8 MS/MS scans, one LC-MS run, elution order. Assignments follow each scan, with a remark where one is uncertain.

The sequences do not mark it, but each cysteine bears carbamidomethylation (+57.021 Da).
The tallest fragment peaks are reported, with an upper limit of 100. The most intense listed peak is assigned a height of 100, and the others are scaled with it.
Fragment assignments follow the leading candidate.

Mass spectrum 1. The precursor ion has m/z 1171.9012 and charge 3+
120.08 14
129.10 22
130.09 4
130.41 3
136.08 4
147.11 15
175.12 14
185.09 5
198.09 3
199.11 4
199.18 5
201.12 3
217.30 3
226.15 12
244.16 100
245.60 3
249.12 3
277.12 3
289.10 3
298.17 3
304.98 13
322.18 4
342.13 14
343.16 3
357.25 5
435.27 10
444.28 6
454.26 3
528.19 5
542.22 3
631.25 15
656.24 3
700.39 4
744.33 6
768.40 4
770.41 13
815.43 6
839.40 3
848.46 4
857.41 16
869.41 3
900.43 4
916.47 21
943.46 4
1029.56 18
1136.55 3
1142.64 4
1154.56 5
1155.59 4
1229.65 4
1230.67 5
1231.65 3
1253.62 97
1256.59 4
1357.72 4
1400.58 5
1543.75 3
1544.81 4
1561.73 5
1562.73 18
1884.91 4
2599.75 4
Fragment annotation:
* 147.11 = y1 +K
* 244.16 = y2 +P
* 357.25 = y3 +I
* 444.28 = y4 +S
* 700.39 = y6 +QQ
* 815.43 = y7 +D
* 916.47 = y8 +T
* 1029.56 = y9 +L
* 1142.64 = y10 +L
* 1357.72 = y12 +QS
* 1884.91 = y17
* 857.41 = b8
* 129.10 = y1-H2O
* 130.09 = y1-NH3
* 226.15 = y2-H2O
* 839.40 = b8-H2O
* 199.18 = a2
* 298.17 = int(LPS)
* 342.13 = int(PED)
* 343.16 = int(PSSA)
* 528.19 = int(PEDGE)
* 631.25 = int(PSSACQ)
Putative peptide: ILPSSACQPSLGVDSNPEDGEQSLLTDQQSIPK isolated at M+3 (high)
Protein match: PAS domain-containing serine/threonine-protein kinase (Pask, Q8CEE6)
Position in protein: 474-506
Measured neutral mass: 3512.682 Da (M+3 peak)

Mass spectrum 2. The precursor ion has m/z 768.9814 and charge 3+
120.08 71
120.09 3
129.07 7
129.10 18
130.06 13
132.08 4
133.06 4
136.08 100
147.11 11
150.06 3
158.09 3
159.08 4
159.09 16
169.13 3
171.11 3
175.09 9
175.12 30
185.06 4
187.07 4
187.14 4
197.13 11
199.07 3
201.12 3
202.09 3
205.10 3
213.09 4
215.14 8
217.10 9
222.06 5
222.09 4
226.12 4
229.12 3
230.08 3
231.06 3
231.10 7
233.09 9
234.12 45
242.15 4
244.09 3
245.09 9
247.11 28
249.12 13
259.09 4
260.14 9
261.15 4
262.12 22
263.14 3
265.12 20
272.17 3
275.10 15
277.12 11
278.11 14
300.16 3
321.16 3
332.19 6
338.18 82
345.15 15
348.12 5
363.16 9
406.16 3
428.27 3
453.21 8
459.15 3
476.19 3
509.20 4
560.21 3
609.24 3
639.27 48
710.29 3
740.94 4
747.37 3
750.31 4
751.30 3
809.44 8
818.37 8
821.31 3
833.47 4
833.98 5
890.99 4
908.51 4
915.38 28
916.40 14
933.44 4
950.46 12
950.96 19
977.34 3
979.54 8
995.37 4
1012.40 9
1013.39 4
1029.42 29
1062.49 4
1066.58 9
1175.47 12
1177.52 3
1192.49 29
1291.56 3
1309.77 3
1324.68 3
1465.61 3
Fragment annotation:
* 175.12 = y1 +R
* 338.18 = y2 +Y
* 453.21 = y3 +D
* 639.27 = y5 +GE
* 915.38 = y7 +FE
* 1029.42 = y8 +N
* 1192.49 = y9 +Y
* 1291.56 = y10 +V
* 1465.61 = y12 +SS
* 262.12 = b2 +NF
* 363.16 = b3 +T
* 609.24 = b5 +MD
* 710.29 = b6 +T
* 1013.39 = b9 +ESS
* 158.09 = y1-NH3
* 321.16 = y2-NH3
* 750.31 = y6-H2O
* 751.30 = y6-NH3
* 1012.40 = y8-NH3
* 1175.47 = y9-NH3
* 245.09 = b2-NH3
* 345.15 = b3-H2O
* 476.19 = b4-H2O
* 821.31 = b7-H2O
* 995.37 = b9-H2O
* 234.12 = a2
* 159.08 = int(EG-CO)
* 187.07 = int(EG)
* 205.10 = int(TM-CO)
* 213.09 = int(TE-H2O)
* 231.10 = int(TE)
* 233.09 = int(TM)
* 249.12 = int(FT)
* 277.12 = int(FE)
* 278.11 = int(YN)
* 348.12 = int(TMD)
* 120.08 = imm(F)
* 136.08 = imm(Y)
Putative peptide: NFTMDTESSVYNFEGEDYR isolated at M+1 (very high)
Protein match: SWI/SNF-related matrix-associated actin-dependent regulator of chromatin subfamily A member 5 (Smarca5, Q91ZW3)
Position in protein: 701-719
Measured neutral mass: 2303.922 Da (M+1 peak)

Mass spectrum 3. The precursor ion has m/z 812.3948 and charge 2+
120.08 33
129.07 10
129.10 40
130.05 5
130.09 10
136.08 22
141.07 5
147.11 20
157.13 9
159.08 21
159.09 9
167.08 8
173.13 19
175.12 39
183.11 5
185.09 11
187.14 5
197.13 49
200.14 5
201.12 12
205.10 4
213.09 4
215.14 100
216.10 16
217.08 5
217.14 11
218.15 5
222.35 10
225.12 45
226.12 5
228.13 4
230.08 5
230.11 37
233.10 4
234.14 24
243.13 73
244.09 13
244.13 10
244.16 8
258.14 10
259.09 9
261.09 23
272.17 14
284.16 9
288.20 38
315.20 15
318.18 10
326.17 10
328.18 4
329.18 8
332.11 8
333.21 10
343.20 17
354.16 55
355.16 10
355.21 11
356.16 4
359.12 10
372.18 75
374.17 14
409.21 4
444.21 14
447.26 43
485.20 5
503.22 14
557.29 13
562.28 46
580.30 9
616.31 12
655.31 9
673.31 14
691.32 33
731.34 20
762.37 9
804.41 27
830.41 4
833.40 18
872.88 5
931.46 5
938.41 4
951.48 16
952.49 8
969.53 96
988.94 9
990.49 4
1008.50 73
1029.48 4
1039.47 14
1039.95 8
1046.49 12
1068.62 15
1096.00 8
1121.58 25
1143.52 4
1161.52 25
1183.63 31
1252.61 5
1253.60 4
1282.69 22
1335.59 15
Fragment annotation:
* 147.11 = y1 +K
* 234.14 = y2 +S
* 333.21 = y3 +V
* 447.26 = y4 +N
* 562.28 = y5 +N(deam)
* 691.32 = y6 +E
* 804.41 = y7 +I
* 951.48 = y8 +F
* 1008.50 = y9 +G
* 1121.58 = y10 +I
* 1252.61 = y11 +M
* 243.13 = b2 +EL
* 372.18 = b3 +E
* 503.22 = b4 +M
* 129.10 = y1-H2O
* 130.09 = y1-NH3
* 315.20 = y3-H2O
* 990.49 = y9-H2O
* 225.12 = b2-H2O
* 354.16 = b3-H2O
* 485.20 = b4-H2O
* 655.31 = b6-H2O
* 215.14 = a2
* 205.10 = int(GF)
* 230.08 = int(N(deam)N)
* 233.10 = int(EM-CO)
* 261.09 = int(EM)
* 318.18 = int(IGF)
* 356.16 = int(LEM-H2O)
* 359.12 = int(EN(deam)N)
* 374.17 = int(LEM)
* 120.08 = imm(F)
Putative peptide: ELEMIGFIEN(deam)NVSK (high); else ELEMIGFIENN(deam)VSK (very low)
Positional isomers that this scan does not fully resolve.
Precursor mass error: -6.8 ppm
Protein match: Pachytene checkpoint protein 2 homolog (Trip13, Q3UA06)
Position in protein: 355-368
Measured neutral mass: 1622.775 Da

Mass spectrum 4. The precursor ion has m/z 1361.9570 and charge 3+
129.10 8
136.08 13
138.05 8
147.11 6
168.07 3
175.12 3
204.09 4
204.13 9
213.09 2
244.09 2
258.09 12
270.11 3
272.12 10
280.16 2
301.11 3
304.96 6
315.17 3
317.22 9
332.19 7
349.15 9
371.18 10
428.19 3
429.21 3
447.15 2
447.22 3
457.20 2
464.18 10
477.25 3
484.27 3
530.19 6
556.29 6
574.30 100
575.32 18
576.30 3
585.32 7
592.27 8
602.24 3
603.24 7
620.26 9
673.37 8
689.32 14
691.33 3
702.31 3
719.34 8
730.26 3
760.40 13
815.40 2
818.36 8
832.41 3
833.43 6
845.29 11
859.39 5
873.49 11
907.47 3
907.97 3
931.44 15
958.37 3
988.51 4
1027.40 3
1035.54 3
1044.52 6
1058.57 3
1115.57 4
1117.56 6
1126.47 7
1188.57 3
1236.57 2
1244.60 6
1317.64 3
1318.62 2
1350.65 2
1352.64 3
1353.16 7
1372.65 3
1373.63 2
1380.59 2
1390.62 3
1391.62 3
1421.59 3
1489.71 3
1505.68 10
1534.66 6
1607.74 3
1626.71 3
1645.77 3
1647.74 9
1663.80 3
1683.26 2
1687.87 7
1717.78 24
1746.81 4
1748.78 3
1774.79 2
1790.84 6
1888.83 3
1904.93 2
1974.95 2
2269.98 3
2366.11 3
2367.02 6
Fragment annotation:
* 147.11 = y1 +K
* 204.13 = y2 +G
* 317.22 = y3 +L
* 477.25 = y4 +C
* 574.30 = y5 +P
* 673.37 = y6 +V
* 760.40 = y7 +S
* 873.49 = y8 +L
* 988.51 = y9 +D
* 1117.56 = y10 +E
* 1188.57 = y11 +A
* 1317.64 = y12 +E
* 1505.68 = y14 +GM
* 1717.78 = y16 +PD
* 859.39 = y16²⁺
* 349.15 = b3 +YGQ
* 464.18 = b4 +D
* 620.26 = b6 +GV
* 719.34 = b7 +V
* 832.41 = b8 +I
* 2366.11 = b22
* 129.10 = y1-H2O
* 447.15 = b4-NH3
* 603.24 = b6-NH3
* 702.31 = b7-NH3
* 815.40 = b8-NH3
* 592.27 = a6
* 213.09 = int(PD)
* 244.09 = int(QD)
* 258.09 = int(PC)
* 270.11 = int(PDG)
* 272.12 = int(DGV)
* 301.11 = int(GQD)
* 428.19 = int(PCLG)
* 530.19 = int(PDGME)
* 136.08 = imm(Y)
Putative peptide: YGQDGVVILQSSQDRDTMDTGVPDGMEAEDLSVPCLGK isolated at M+1 (high); else YGQDGVVILQSSQ(deam)DRDTMDTGVPDGMEAEDLSVPCLGK (very low); else YGQDGVVILQ(deam)SSQDRDTMDTGVPDGMEAEDLSVPCLGK (very low)
A deamidated peptide is hard to tell from a heavier isotope of the unmodified one.
Measured neutral mass: 4082.849 Da (M+1 peak)

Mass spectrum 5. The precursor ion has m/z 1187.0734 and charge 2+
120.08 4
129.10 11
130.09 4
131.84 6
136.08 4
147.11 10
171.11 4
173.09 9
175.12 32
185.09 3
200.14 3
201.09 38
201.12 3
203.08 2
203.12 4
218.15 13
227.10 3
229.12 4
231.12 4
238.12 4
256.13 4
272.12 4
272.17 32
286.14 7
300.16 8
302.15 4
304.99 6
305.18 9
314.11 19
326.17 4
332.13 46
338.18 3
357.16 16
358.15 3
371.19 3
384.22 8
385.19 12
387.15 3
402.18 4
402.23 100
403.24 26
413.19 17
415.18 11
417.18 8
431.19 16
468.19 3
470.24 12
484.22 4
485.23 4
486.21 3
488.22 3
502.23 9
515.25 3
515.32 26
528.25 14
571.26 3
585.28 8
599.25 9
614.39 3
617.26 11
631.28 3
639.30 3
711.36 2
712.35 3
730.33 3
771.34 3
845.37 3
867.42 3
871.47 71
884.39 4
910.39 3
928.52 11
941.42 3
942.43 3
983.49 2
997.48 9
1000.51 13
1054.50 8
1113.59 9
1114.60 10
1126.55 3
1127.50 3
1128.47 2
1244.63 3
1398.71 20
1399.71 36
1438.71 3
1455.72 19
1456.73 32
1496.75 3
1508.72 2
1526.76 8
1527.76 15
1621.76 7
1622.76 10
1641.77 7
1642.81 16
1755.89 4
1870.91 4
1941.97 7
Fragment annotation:
* 147.11 = y1 +K
* 218.15 = y2 +A
* 305.18 = y3 +S
* 402.23 = y4 +P
* 515.32 = y5 +L
* 614.39 = y6 +V
* 871.47 = y8 +PC
* 1000.51 = y9 +E
* 1113.59 = y10 +L
* 1244.63 = y11 +M
* 1398.71 = y13 +PG
* 1455.72 = y14 +G
* 1526.76 = y15 +A
* 1641.77 = y16 +D
* 201.09 = b2 +EA
* 332.13 = b3 +M
* 431.19 = b4 +V
* 502.23 = b5 +A
* 617.26 = b6 +D
* 730.33 = b7 +L
* 845.37 = b8 +D
* 1127.50 = b12
* 129.10 = y1-H2O
* 130.09 = y1-NH3
* 200.14 = y2-H2O
* 201.12 = y2-NH3
* 384.22 = y4-H2O
* 983.49 = y9-NH3
* 1438.71 = y14-NH3
* 314.11 = b3-H2O
* 413.19 = b4-H2O
* 484.22 = b5-H2O
* 599.25 = b6-H2O
* 173.09 = a2
* 171.11 = int(VA)
* 185.09 = int(PS)
* 203.08 = int(AM)
* 203.12 = int(MV-CO)
* 227.10 = int(EP)
* 229.12 = int(DL)
* 231.12 = int(MV)
* 238.12 = int(PSA-H2O)
* 256.13 = int(PSA)
* 286.14 = int(VAD)
* 300.16 = int(ADL)
* 302.15 = int(AMV)
* 357.16 = int(PCV)
* 415.18 = int(ADLD)
* 417.18 = int(MVAD)
* 470.24 = int(PCVL)
* 528.25 = int(PGMLE)
* 1114.60 = y10+i
* 1399.71 = y13+i
* 1456.73 = y14+i
* 1527.76 = y15+i
Putative peptide: EAMVADLDAGPGMLEPCVLPSAK isolated at M+2 (very high)
Protein match: Predicted gene, 57848 (Tsc22d4, Q3U1U6)
Position in protein: 360-382
Measured neutral mass: 2372.132 Da (M+2 peak)

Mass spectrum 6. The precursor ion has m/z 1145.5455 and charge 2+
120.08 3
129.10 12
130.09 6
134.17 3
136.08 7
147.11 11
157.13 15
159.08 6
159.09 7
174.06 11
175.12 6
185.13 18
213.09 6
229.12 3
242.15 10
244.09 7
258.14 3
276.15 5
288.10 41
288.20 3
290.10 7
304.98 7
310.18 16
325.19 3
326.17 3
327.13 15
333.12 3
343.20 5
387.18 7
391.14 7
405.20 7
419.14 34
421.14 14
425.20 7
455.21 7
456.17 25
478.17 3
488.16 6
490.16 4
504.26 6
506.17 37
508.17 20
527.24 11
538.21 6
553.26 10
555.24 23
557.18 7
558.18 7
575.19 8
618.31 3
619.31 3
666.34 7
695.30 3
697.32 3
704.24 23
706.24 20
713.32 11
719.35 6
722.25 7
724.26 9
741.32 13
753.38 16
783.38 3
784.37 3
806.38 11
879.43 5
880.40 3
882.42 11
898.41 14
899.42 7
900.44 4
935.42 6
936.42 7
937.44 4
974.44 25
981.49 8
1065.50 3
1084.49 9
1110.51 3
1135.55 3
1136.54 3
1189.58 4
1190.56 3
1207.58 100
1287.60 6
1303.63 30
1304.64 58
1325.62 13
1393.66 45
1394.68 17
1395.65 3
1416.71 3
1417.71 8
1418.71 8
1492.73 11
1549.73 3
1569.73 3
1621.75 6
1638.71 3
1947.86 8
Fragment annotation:
* 147.11 = y1 +K
* 310.18 = y2 +Y
* 425.20 = y3 +D
* 553.26 = y4 +Q
* 666.34 = y5 +L
* 753.38 = y6 +S
* 882.42 = y7 +E
* 981.49 = y8 +V
* 1207.58 = y10 +PE
* 1393.66 = y11 +W
* 1492.73 = y12 +V
* 1621.75 = y13 +E
* 974.44 = y16²⁺ +PN(deam)N
* 185.13 = b2 +AL
* 242.15 = b3 +G
* 343.20 = b4 +T
* 129.10 = y1-H2O
* 130.09 = y1-NH3
* 1189.58 = y10-H2O
* 1190.56 = y10-NH3
* 325.19 = b4-H2O
* 879.43 = b9-H2O
* 880.40 = b9-NH3
* 1065.50 = b10-H2O
* 157.13 = a2
* 1136.54 = parent-H2O²⁺
* 326.17 = int(PEV)
* 327.13 = int(PN(deam)N)
* 456.17 = int(PN(deam)NE)
* 555.24 = int(PN(deam)NEV)
* 741.32 = int(PN(deam)NEVW)
* 136.08 = imm(Y)
* 159.09 = imm(W)
Putative peptide: ALGTPN(deam)NEVWPEVESLQDYK (low); else ALGTPNN(deam)EVWPEVESLQDYK (low)
Positional isomers that this scan does not fully resolve.
Measured neutral mass: 2289.076 Da

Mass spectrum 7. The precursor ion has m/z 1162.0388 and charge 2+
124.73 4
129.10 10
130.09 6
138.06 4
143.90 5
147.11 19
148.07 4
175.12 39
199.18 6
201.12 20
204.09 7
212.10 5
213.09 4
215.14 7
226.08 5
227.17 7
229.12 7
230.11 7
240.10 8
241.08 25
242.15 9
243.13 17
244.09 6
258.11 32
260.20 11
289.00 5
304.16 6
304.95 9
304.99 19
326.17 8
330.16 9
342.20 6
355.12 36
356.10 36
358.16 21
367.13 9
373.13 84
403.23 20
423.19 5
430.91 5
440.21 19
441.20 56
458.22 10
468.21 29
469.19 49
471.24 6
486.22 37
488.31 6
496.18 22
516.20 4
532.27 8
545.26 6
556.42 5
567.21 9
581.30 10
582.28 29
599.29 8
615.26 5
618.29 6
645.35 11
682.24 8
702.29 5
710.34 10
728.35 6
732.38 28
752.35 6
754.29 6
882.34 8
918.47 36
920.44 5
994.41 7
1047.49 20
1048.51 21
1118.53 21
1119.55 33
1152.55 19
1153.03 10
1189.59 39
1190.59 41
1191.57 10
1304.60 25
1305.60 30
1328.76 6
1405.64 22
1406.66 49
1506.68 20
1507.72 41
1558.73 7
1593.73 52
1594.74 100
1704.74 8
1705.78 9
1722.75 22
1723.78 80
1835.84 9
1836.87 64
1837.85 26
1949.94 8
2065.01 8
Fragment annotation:
* 175.12 = y1 +R
* 304.16 = y2 +E
* 403.23 = y3 +V
* 532.27 = y4 +E
* 645.35 = y5 +L
* 732.38 = y6 +S
* 918.47 = y7 +W
* 1047.49 = y8 +E
* 1118.53 = y9 +A
* 1189.59 = y10 +A
* 1304.60 = y11 +D
* 1405.64 = y12 +T
* 1506.68 = y13 +T
* 1593.73 = y14 +S
* 1722.75 = y15 +E
* 1835.84 = y16 +L
* 258.11 = b2 +QE
* 373.13 = b3 +D
* 486.22 = b4 +I
* 599.29 = b5 +L
* 728.35 = b6 +E
* 1704.74 = y15-H2O
* 1705.78 = y15-NH3
* 240.10 = b2-H2O
* 241.08 = b2-NH3
* 355.12 = b3-H2O
* 356.10 = b3-NH3
* 468.21 = b4-H2O
* 469.19 = b4-NH3
* 581.30 = b5-H2O
* 582.28 = b5-NH3
* 710.34 = b6-H2O
* 230.11 = a2
* 458.22 = a4
* 1152.55 = parent-NH3²⁺
* 199.18 = int(IL-CO)
* 201.12 = int(SL)
* 215.14 = int(LE-CO)
* 227.17 = int(IL)
* 229.12 = int(DI)
* 243.13 = int(LE)
* 330.16 = int(LES)
* 342.20 = int(DIL)
* 358.16 = int(EDI)
* 471.24 = int(EDIL)
* 1190.59 = y10+i
* 1305.60 = y11+i
* 1594.74 = y14+i
Putative peptide: QEDILESTTDAAEWSLEVER isolated at M+2 (very high)
Protein match: Intraflagellar transport protein 57 homolog (Ift57, Q8BXG3)
Position in protein: 226-245
Measured neutral mass: 2322.063 Da (M+2 peak)

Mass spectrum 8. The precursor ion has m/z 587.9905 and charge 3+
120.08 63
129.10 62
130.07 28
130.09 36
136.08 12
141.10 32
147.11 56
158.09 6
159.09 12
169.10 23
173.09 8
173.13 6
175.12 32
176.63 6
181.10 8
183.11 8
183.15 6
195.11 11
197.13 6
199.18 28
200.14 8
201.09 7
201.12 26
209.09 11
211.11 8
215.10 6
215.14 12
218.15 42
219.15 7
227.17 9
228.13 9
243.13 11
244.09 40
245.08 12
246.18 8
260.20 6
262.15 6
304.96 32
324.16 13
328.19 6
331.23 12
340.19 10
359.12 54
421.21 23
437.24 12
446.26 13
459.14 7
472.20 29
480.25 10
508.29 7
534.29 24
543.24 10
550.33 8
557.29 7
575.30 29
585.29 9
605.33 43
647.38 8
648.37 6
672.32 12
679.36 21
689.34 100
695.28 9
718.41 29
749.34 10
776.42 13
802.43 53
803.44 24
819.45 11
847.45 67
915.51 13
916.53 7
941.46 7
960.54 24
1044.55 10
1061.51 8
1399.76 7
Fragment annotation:
* 147.11 = y1 +K
* 218.15 = y2 +A
* 331.23 = y3 +I
* 446.26 = y4 +D
* 575.30 = y5 +E
* 689.34 = y6 +N
* 802.43 = y7 +I
* 915.51 = y8 +I
* 1044.55 = y9 +E
* 1399.76 = y12 +ELL
* 169.10 = b2 +AP
* 605.33 = b6
* 718.41 = b7 +L
* 847.45 = b8 +E
* 960.54 = b9 +I
* 129.10 = y1-H2O
* 130.09 = y1-NH3
* 200.14 = y2-H2O
* 201.12 = y2-NH3
* 557.29 = y5-H2O
* 672.32 = y6-NH3
* 141.10 = a2
* 195.11 = int(PP)
* 199.18 = int(LL-CO)
* 215.14 = int(EL-CO)
* 227.17 = int(LL)
* 228.13 = int(IN)
* 243.13 = int(EL)
* 244.09 = int(NE)
* 245.08 = int(ED)
* 324.16 = int(PPE)
* 340.19 = int(PEL)
* 359.12 = int(NED)
* 421.21 = int(PPPE)
* 437.24 = int(PPEL)
* 472.20 = int(INED)
* 534.29 = int(PPPEL)
* 550.33 = int(PPELL)
* 647.38 = int(PPPELL)
* 679.36 = int(PPELLE)
Putative peptide: APPPELLEIINEDIAK (very high)
Precursor mass error: -3.6 ppm
Protein match: Protein disulfide-isomerase A6 (Pdia6, Q922R8)
Position in protein: 273-288
Measured neutral mass: 1760.950 Da

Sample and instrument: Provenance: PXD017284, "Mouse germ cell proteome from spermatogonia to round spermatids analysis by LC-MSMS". This one is from Mus musculus. Conditions of this sample: material: male germ cells; time: round spermatids; fraction: fraction 1. Protease used: trypsin. MS instrument: Q Exactive HF | fragmentation: HCD.